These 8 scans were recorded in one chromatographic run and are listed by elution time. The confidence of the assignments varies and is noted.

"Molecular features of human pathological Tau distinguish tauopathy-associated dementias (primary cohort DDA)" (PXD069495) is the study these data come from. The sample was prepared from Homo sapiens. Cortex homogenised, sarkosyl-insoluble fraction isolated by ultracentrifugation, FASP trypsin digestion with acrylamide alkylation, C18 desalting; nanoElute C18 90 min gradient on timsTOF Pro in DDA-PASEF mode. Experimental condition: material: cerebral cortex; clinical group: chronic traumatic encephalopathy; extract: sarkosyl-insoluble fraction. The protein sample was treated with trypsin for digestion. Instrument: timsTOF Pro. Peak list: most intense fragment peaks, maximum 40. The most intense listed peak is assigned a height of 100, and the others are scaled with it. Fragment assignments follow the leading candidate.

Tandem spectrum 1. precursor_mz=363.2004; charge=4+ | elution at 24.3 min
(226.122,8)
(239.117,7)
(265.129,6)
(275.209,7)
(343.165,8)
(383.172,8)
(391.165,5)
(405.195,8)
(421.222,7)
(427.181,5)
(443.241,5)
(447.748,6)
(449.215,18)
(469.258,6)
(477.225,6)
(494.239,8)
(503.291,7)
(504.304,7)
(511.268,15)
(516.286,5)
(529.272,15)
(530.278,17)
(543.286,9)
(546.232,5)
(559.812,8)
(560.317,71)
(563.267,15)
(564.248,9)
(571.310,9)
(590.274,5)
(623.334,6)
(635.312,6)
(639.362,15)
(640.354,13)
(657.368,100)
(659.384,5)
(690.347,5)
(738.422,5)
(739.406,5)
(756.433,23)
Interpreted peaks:
275.209 → y2
343.165 → b3
494.239 → b10-NH3(2+)
503.291 → y5
543.286 → y6-NH3
560.317 → y6
640.354 → y7-NH3
657.368 → y7
739.406 → y8-NH3
756.433 → y8
Best match: LDNITHVPGGGNKK, probability 90%
Mods: none
Backbone bonds with an ion: 6 of 13
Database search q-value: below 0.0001

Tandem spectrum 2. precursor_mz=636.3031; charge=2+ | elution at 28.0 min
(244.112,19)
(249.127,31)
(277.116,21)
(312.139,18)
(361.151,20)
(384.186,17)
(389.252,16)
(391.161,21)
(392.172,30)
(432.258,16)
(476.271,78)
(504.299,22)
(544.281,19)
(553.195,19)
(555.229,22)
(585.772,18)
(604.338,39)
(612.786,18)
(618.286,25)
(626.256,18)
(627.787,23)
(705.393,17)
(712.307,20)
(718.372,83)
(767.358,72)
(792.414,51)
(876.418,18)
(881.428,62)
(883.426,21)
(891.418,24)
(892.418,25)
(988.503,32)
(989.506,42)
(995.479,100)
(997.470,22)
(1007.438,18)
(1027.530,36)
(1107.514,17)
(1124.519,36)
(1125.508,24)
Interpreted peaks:
277.116 → b2
391.161 → b3
476.271 → y4
627.787 → precursor-NH3(2+)
718.372 → y6
881.428 → y7
995.479 → y8
1124.519 → y9
Best match: FENYNQSLEK, probability 99%
Mods: none
Backbone bonds with an ion: 5 of 9
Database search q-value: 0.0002

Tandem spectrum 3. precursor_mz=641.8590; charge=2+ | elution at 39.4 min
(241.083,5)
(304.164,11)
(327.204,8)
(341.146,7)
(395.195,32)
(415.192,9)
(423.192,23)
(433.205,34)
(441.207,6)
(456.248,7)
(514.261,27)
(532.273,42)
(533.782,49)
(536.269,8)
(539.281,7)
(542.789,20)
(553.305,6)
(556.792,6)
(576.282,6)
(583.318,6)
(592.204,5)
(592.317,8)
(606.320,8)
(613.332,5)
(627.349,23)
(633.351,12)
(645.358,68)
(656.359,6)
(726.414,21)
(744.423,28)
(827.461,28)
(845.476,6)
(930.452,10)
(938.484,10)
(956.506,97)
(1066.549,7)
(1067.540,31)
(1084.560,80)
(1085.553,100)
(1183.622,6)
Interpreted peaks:
304.164 → y2
327.204 → b3
341.146 → int. QET[-18.0106]
415.192 → y3-H2O
433.205 → y3
456.248 → b4
514.261 → y4-H2O
532.273 → y4
533.782 → y9-H2O(2+)
539.281 → b5
542.789 → y9(2+)
583.318 → y10-H2O(2+)
592.317 → y10(2+)
627.349 → y5-H2O
633.351 → precursor-NH3(2+)
645.358 → y5
726.414 → y6-H2O
744.423 → y6
827.461 → y7
938.484 → y8-H2O
956.506 → y8
1066.549 → y9-H2O
1067.540 → y9-NH3
1084.560 → y9
1183.622 → y10
Best match: VVQET[-18.0106]VLVEER, probability 75%; another sequence or form, probability 25%

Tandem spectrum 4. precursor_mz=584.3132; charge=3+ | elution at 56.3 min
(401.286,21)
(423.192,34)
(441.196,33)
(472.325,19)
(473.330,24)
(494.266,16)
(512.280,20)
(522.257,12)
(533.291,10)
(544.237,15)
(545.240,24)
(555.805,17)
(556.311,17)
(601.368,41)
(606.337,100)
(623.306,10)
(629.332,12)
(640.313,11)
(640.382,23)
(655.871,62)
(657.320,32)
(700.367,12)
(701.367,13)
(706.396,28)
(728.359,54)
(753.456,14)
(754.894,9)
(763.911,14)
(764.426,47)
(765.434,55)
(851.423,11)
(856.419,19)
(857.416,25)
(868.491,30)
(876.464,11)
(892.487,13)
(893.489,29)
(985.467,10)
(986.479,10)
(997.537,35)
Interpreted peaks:
423.192 → b4-H2O
441.196 → b4
494.266 → y4-H2O
512.280 → y4
522.257 → b5-H2O
555.805 → y9(2+)
556.311 → y9(2+)+i
606.337 → y10(2+)
623.306 → b6-H2O
640.382 → y5
655.871 → y11(2+)
706.396 → y12(2+)
753.456 → y6
754.894 → y13-H2O(2+)
763.911 → y13(2+)
868.491 → y7
997.537 → y8
Best match: [-18.0106]-ELDTVTLEDIKEHVK, probability 70%; another sequence or form, probability 30%

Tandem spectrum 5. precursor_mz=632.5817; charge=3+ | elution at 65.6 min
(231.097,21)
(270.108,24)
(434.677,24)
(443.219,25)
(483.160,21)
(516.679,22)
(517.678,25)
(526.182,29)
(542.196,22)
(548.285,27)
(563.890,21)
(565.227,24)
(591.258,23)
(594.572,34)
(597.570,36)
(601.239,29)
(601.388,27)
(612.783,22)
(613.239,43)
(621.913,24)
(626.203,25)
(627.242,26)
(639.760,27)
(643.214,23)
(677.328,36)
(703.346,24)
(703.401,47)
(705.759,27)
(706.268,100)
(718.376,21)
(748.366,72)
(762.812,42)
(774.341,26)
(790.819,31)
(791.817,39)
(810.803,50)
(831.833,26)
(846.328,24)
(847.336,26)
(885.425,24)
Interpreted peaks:
443.219 → y7(2+)
548.285 → y4
601.239 → b6
677.328 → y5
705.759 → y11(2+)
748.366 → y6
790.819 → y13(2+)
846.328 → y14-H2O(2+)
885.425 → y7
Best match: DAEGLDEIDHAEMELR plus an iron(III) ion in place of three protons (+52.911 Da), site not determined, probability 40%; another sequence or form, probability 60%

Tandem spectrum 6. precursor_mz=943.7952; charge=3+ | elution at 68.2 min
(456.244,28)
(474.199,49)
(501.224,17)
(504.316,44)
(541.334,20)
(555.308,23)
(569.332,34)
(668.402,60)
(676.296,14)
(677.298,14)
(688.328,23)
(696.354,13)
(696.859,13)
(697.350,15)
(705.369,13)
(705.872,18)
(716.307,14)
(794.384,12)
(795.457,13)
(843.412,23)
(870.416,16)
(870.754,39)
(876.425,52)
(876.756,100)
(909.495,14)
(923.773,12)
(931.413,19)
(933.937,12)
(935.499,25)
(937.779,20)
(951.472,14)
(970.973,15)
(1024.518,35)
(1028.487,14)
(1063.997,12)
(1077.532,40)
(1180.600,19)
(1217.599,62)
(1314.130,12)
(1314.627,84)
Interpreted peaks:
474.199 → int. PTGW[+31.9898]
504.316 → y4
676.296 → b6
688.328 → int. PTGW[+31.9898]TL
696.354 → y13-H2O(2+)
696.859 → y13-NH3(2+)
705.369 → y13(2+)
705.872 → y13(2+)+i
795.457 → y7
876.425 → y23(3+)
876.756 → y23(3+)+i
909.495 → y8
937.779 → precursor-H2O(3+)
1024.518 → y9
1077.532 → y19(2+)
1180.600 → y11
1314.130 → y23(2+)
Best match: TTPTGW[+31.9898]TLDQC[+71.0371]IQTGVDNPGHPFIK, probability 35%; another sequence or form, probability 65%

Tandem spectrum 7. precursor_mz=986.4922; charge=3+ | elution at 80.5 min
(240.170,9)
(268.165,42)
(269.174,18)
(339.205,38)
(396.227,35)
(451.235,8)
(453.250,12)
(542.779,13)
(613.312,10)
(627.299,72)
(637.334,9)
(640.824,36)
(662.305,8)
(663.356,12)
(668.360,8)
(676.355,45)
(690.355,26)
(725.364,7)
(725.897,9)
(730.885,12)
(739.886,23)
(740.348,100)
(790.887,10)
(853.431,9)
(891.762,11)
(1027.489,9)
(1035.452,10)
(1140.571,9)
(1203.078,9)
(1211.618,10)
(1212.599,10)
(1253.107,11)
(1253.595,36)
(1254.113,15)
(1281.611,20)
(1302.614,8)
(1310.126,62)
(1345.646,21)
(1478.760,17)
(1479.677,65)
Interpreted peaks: -
Best match: no reliable match

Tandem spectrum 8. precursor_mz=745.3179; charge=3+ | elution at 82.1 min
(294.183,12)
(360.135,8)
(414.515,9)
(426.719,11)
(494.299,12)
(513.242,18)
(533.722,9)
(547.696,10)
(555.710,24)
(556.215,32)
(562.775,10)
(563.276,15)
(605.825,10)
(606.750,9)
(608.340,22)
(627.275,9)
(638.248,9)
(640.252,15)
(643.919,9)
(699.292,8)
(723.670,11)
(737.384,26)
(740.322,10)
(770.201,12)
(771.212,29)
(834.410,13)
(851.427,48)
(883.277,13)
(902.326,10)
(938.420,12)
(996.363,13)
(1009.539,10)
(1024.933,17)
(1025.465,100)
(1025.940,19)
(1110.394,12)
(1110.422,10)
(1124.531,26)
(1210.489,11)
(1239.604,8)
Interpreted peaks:
294.183 → y2
360.135 → b3
494.299 → y4
513.242 → y8(2+)
562.775 → y9(2+)
608.340 → y5
737.384 → y6
770.201 → b6
834.410 → y7-NH3
851.427 → y7
883.277 → b7
996.363 → b8
1024.933 → y16(2+)
1025.465 → y8
1110.422 → b9
1124.531 → y9
Best match: GQC[+71.0371]DLELINVC[+71.0371]NENSLFK with an iron(III) ion in place of three protons (+52.911 Da); the site is not settled, probability 90%